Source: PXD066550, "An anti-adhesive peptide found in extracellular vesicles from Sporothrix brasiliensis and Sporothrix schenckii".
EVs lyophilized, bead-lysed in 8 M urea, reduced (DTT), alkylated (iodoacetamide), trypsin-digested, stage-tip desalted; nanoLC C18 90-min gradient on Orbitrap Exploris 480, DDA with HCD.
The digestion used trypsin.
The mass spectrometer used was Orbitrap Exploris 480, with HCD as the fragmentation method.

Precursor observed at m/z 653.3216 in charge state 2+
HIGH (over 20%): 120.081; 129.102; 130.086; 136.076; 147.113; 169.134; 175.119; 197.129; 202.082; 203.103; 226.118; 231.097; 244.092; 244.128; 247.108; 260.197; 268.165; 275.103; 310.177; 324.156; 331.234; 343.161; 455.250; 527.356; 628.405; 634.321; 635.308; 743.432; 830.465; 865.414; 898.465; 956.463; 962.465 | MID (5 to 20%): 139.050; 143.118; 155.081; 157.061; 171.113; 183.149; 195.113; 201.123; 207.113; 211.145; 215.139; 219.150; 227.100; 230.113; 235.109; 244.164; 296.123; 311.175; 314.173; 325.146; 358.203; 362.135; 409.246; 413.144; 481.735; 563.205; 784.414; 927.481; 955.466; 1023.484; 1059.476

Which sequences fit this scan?
* [Gln->pyro-Glu]-QYSNSDTPVALK | firm, 99%

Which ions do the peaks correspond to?
129.102 = y1-H2O+, 130.086 = y1-NH3+, 136.076 = Y immonium, 147.113 = y1+, 247.108 = a2+, 260.197 = y2+, 268.165 = int. PVA, 275.103 = b2+, 331.234 = y3+, 362.135 = b3+, 527.356 = y5+, 563.205 = b5+, 628.405 = y6+, 743.432 = y7+, 830.465 = y8+, 927.481 = y9-NH3+